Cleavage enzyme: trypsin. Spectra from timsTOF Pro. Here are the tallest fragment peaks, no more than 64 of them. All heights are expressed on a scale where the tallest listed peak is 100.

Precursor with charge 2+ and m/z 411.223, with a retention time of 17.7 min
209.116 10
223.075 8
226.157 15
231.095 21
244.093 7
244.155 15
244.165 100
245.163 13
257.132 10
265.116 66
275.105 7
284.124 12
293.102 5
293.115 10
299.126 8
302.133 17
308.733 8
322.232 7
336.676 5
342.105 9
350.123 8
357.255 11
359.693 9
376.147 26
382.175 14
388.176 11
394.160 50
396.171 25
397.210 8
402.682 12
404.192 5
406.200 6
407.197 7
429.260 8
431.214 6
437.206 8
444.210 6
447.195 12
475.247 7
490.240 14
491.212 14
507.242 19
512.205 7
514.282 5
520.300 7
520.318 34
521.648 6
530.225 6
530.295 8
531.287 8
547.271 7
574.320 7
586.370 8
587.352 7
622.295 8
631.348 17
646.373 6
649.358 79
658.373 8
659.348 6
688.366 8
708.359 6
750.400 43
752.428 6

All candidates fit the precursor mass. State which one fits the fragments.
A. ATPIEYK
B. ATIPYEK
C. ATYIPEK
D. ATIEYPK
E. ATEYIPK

E: ATEYIPK. Match counts for b and y ions: 2 for A, 2 for B, 2 for C, 3 for D and 6 for E.

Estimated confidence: 0.99
Fragment annotation: [(244.17, "y2"), (357.26, "y3"), (520.32, "y4"), (649.36, "y5"), (750.40, "y6"), (302.13, "b3"), (226.16, "y2-H2O"), (631.35, "y5-H2O"), (284.12, "b3-H2O"), (447.20, "b4-H2O"), (394.16, "TEY internal"), (406.20, "EYI internal"), (507.24, "TEYI internal")]